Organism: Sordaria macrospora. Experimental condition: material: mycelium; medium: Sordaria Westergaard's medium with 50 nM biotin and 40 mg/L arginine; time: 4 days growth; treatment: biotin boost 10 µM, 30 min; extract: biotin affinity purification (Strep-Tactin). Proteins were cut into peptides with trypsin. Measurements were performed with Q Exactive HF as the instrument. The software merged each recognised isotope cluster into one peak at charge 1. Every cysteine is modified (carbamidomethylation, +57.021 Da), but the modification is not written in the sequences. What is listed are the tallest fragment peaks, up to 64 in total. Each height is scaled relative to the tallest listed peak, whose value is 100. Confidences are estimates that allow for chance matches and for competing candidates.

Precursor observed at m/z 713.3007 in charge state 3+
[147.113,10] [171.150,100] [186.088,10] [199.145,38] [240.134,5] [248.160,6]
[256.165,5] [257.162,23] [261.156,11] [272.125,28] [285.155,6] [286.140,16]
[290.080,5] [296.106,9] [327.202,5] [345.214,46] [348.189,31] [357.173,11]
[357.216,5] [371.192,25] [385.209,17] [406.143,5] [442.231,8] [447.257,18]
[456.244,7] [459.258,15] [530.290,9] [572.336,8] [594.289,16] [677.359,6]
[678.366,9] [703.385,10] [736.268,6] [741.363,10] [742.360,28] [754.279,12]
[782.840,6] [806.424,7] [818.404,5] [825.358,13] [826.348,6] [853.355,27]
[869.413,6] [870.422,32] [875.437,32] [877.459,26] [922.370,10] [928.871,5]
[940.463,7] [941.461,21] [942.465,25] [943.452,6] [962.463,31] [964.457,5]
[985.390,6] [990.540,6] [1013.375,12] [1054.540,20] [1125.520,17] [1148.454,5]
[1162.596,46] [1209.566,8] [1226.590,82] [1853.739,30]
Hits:
- AGGVCEGTVCYSGDMLNPTK + a sodium ion in place of a proton (+21.982 Da) (site open) (highly likely, 90%)
From protein: Pyruvate carboxylase (SMACR_05967, A0A8S8ZUM7) | Organism: Sordaria macrospora | Precursor neutral mass: 2136.880 Da
Peak labels: 147.113 (y1+ +K), 248.160 (y2+ +T), 345.214 (y3+ +P), 459.258 (y4+ +N), 572.336 (y5+ +L), 703.385 (y6+ +M), 818.404 (y7+ +D), 875.437 (y8+ +G), 962.463 (y9+ +S), 1125.520 (y10+ +Y), 1853.739 (y16+), 186.088 (b3+ +AGG), 285.155 (b4+ +V), 754.279 (b8+), 853.355 (b9+ +V), 1013.375 (b10+ +C), 327.202 (y3-H2O+), 442.231 (y4-NH3+), 736.268 (b8-H2O+), 257.162 (a4+), 825.358 (a9+), 985.390 (a10+)